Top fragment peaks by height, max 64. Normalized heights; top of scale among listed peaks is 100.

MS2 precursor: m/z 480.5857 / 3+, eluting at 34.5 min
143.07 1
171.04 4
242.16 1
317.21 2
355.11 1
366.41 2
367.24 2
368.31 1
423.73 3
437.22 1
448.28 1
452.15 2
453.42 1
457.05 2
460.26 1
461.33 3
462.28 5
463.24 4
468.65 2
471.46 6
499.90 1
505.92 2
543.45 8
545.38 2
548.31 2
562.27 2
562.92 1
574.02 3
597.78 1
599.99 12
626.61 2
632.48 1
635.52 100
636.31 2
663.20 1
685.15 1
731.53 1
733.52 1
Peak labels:
- y3, 317.21
- y5, 545.38
- y10^2, 543.45
- y11^2, 599.99
- y12^2, 635.52
- b2, 171.04
- b10^2, 505.92
Proposed peptides: {"AVALSHMGQDLAAR": "99%"}
Calculated monoisotopic mass: 1438.7351 Da | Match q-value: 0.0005 | Stretches of unproven order: A1-V2, S5-Q9, A12-R14

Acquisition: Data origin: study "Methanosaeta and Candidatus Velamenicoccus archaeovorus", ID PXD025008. Sample details: run type: fraction series; organism: Methanosaeta and Candidatus Velamenicoccus archaeovorus (enrichment culture); material: cells; medium: methanogenic medium with limonene as carbon source; fraction: gel slice 02. Proteins were subjected to digestion with trypsin. Note that the data were acquired on LTQ Orbitrap Velos with CID fragmentation. Fragments were measured at unit resolution, so match them within 0.5 m/z.